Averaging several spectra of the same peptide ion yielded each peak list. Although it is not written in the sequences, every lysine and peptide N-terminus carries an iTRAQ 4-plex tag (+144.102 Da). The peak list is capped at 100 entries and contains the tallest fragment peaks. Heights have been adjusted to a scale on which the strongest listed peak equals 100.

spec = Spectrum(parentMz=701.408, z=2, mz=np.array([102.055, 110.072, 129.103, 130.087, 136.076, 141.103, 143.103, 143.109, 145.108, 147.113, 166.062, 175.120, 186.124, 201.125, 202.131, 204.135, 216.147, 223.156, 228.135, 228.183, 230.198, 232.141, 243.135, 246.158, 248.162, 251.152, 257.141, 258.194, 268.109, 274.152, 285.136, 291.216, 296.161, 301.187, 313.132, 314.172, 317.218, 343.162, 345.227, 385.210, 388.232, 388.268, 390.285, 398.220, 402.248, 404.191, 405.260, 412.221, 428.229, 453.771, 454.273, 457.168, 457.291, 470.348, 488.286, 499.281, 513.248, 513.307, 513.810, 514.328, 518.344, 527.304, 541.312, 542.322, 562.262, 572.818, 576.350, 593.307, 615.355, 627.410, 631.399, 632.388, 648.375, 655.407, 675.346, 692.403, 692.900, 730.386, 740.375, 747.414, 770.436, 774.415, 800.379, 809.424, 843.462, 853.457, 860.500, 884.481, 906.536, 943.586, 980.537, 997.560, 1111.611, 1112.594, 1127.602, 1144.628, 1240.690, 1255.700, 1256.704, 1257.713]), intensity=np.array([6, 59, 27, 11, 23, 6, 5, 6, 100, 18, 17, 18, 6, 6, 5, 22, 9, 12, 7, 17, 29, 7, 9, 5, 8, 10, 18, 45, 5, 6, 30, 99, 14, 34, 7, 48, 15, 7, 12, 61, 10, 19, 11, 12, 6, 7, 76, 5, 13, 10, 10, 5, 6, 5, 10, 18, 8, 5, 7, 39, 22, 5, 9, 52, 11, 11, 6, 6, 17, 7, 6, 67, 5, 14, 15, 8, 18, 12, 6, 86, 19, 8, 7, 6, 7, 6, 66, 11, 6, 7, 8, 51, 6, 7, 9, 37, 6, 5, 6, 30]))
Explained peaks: 110.072: imm H | 145.108: whole tag | 223.156: int(HI-CO) | 228.135: int(NL) | 230.198: a1 | 251.152: int(HI) | 257.141: int(FH-CO) | 258.194: b1 | 285.136: int(FH) | 291.216: y1 | 343.162: int(IDN) | 388.232: y2-NH3 | 398.220: int(FHI) | 405.260: b2 | 499.281: b7++ | 513.248: int(FHID) | 514.328: a3 | 518.344: y3 | 542.322: b3 | 572.818: y8++ | 615.355: y4-NH3 | 627.410: a4 | 632.388: y4 | 655.407: b4 | 692.403: parent-H2O++ | 692.900: parent-NH3++ | 730.386: y5-NH3 | 747.414: y5 | 770.436: b5 | 860.500: y6 | 884.481: b6 | 980.537: b7-NH3 | 997.560: b7 | 1111.611: b8 | 1127.602: y8-NH3 | 1144.628: y8
Peptide: IFHIDNLNK
Assignment confidence: 99%
Modifications: only the fixed ones
Formula: C59[13C]6H104N16[15N]2O16
Calculated mass: 1400.8020 Da
Order not fixed by the main ion series: none

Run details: Species of origin: Plasmodium falciparum. Fragmentation by HCD.